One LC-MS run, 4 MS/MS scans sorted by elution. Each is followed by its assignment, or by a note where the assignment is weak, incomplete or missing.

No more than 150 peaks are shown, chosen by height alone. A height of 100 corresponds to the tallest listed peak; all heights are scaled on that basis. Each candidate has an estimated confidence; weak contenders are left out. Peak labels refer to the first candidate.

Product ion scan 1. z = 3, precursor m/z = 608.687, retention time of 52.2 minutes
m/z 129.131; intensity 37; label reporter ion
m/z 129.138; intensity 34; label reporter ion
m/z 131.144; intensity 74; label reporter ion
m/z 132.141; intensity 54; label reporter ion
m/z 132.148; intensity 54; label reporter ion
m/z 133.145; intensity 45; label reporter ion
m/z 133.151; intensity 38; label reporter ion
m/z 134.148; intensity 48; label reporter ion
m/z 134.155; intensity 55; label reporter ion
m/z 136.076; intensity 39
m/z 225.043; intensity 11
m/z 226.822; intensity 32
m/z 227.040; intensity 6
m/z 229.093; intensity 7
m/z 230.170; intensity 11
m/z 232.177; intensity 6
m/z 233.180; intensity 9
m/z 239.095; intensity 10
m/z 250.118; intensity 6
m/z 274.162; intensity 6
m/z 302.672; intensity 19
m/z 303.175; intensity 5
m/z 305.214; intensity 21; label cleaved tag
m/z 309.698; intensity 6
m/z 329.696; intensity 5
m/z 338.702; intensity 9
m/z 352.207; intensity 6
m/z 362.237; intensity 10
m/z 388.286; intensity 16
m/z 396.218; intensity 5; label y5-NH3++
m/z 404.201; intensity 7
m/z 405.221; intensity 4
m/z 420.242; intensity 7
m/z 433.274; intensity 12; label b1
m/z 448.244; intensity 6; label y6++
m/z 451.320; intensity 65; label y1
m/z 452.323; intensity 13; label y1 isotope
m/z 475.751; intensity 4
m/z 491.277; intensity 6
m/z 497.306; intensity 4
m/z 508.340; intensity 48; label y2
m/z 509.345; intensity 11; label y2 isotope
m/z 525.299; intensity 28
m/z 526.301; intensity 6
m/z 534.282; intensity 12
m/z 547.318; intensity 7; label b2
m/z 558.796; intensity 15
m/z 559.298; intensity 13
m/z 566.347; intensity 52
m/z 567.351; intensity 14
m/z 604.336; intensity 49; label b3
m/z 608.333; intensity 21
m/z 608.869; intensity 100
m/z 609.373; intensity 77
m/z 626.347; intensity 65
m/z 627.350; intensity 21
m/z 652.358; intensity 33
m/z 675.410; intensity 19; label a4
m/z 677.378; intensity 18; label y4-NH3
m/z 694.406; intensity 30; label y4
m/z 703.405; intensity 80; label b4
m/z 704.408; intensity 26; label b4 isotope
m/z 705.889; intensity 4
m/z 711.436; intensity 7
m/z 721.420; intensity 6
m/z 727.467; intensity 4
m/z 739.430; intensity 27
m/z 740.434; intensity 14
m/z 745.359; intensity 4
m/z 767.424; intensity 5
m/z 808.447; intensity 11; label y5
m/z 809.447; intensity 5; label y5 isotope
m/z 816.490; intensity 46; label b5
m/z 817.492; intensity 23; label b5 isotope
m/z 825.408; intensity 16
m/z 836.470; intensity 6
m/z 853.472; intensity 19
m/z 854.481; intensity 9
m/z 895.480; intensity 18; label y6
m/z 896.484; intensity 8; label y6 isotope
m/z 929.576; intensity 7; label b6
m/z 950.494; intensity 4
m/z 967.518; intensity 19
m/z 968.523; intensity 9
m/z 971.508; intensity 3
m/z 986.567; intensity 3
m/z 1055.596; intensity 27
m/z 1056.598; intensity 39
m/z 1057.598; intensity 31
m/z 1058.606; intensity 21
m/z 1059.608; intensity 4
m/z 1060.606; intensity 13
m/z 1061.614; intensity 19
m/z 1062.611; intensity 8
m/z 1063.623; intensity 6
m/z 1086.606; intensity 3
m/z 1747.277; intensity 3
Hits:
- [TMTpro]-QNGVLISNGQ[Deamidated]GK[TMTpro]	90%
- [TMTpro]-QNGVLISN[Deamidated]GQGK[TMTpro]	10%
These differ only in where the modification sits.

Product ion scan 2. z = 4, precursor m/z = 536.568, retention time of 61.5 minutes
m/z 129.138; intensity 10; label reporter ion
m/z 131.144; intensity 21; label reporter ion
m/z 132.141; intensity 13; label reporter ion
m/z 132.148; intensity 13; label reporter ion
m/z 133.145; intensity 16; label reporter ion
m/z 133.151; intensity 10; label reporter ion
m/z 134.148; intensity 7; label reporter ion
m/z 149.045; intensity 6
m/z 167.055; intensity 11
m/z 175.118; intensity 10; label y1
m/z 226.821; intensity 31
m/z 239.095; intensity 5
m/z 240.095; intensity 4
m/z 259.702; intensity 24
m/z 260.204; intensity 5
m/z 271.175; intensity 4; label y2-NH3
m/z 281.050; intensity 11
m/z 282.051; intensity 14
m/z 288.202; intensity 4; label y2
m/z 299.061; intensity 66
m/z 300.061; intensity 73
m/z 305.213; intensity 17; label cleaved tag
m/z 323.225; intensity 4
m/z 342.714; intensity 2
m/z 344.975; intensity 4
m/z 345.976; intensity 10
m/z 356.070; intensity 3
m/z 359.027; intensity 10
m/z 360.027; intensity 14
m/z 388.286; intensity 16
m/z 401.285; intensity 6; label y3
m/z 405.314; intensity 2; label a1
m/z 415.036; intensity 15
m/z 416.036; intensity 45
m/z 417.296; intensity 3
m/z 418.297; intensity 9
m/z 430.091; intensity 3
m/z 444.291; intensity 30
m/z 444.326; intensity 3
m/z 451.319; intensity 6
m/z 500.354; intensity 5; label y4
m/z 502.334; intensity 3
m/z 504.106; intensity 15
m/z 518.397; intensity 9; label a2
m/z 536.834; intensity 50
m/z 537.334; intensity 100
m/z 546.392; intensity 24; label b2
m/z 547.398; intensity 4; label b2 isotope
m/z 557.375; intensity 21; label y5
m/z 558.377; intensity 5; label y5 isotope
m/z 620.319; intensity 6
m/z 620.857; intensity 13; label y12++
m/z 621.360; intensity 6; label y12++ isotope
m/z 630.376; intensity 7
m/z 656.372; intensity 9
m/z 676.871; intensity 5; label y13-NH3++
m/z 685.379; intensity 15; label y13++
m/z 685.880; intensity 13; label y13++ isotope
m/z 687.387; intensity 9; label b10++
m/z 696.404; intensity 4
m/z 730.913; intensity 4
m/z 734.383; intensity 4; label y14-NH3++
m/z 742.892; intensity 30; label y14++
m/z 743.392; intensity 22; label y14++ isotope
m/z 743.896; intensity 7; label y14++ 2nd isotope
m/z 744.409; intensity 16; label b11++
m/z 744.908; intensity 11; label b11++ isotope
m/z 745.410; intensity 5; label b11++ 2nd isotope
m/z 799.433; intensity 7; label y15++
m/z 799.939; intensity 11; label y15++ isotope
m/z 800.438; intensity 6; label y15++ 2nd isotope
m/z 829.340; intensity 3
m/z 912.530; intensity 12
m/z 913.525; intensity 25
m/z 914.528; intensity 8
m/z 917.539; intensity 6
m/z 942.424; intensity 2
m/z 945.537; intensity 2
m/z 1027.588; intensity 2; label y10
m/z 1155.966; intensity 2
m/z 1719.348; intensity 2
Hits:
- K[TMTpro]LLDEGRAGENVGVLLR	99%

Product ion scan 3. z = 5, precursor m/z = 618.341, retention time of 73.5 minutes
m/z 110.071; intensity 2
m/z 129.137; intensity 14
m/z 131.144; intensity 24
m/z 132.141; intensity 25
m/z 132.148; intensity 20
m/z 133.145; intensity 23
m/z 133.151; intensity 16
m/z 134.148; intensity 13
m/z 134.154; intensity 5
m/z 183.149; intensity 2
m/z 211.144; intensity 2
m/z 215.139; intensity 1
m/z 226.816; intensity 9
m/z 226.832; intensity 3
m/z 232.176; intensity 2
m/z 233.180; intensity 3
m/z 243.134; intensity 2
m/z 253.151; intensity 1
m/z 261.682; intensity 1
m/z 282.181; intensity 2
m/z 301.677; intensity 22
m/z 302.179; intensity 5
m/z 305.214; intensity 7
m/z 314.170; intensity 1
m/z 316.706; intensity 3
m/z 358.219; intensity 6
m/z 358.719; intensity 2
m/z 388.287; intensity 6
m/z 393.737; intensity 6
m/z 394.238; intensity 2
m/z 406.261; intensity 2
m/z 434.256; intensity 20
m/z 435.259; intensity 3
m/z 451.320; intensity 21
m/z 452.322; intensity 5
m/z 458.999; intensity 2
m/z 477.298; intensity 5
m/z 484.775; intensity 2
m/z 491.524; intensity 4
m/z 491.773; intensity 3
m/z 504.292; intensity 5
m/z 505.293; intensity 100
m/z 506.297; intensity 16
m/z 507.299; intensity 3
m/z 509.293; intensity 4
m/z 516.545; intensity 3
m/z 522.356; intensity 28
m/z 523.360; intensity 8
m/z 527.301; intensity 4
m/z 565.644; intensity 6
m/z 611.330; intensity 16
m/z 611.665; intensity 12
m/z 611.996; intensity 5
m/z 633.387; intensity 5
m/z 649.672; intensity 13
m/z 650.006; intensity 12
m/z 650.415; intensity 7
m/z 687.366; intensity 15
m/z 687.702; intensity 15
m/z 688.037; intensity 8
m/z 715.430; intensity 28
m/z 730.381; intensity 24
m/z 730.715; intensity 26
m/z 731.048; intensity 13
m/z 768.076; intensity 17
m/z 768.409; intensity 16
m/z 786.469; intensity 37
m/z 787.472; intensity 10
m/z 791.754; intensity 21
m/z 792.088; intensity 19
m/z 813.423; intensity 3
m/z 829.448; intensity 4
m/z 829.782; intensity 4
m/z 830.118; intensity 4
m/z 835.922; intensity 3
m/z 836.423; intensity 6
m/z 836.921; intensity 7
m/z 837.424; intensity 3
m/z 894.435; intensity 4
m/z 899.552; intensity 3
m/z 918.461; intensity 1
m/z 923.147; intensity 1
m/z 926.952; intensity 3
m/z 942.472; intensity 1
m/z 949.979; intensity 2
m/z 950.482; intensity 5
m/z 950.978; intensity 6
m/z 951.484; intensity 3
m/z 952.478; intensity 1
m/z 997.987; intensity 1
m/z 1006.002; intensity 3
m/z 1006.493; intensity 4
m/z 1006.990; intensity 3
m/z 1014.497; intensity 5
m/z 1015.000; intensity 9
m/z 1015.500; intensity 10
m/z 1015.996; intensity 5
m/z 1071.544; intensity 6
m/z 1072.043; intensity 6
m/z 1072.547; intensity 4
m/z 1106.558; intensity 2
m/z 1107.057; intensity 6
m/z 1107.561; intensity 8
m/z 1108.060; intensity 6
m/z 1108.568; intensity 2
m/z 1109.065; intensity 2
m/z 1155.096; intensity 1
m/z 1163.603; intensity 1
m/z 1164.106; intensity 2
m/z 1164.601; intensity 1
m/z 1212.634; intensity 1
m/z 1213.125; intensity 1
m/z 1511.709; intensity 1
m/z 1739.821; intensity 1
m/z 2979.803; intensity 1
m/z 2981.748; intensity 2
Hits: no confident match

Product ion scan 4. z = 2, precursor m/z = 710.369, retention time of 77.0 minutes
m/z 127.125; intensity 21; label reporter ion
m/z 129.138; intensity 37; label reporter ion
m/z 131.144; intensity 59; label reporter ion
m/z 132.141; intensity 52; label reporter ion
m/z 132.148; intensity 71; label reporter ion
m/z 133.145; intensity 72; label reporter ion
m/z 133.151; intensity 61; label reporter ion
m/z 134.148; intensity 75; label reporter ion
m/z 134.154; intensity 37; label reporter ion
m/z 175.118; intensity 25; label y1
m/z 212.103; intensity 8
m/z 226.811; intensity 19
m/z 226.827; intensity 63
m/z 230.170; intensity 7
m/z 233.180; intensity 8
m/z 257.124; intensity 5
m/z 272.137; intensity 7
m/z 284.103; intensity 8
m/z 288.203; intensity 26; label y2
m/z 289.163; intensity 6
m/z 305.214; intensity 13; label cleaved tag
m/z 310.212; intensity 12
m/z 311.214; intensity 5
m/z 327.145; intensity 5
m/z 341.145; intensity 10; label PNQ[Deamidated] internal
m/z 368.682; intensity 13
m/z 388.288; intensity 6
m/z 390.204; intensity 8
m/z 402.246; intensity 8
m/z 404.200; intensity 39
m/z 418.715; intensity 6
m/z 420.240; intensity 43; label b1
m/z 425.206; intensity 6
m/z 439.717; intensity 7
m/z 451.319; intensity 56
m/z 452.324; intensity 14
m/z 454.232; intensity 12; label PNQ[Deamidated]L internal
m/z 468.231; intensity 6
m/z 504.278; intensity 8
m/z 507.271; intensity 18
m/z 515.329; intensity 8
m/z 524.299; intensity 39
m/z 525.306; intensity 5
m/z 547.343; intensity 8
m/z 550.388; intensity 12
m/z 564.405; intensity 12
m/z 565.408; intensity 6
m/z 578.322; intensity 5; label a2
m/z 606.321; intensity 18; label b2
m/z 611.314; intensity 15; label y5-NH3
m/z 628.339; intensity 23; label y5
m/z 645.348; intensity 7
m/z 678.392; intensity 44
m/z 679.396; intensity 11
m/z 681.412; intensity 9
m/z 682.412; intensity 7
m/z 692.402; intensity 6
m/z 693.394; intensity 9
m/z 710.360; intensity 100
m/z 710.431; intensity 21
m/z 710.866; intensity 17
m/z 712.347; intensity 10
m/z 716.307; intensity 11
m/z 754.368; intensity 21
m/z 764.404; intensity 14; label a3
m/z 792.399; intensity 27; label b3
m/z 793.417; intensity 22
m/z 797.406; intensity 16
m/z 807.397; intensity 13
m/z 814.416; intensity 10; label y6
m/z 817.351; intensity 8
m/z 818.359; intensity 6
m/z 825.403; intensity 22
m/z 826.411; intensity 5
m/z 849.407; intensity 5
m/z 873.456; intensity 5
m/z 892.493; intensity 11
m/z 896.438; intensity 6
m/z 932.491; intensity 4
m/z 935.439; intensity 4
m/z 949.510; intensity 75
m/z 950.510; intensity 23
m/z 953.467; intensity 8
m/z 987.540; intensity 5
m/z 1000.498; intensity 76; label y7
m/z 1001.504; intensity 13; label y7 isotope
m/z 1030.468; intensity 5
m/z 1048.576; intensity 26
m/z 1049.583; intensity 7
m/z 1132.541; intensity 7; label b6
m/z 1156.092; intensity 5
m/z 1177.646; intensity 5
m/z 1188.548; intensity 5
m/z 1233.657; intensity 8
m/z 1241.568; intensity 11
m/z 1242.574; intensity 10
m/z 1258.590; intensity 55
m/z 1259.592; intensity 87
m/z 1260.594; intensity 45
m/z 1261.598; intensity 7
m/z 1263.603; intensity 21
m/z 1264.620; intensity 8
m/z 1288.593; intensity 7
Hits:
- [TMTpro]-DWWPNQ[Deamidated]LR	90%
- [TMTpro]-DWWPN[Deamidated]QLR	5%
These differ only in where the modification sits.

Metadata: The proteins had been digested by trypsin. Note that the instrument was Orbitrap Fusion Lumos.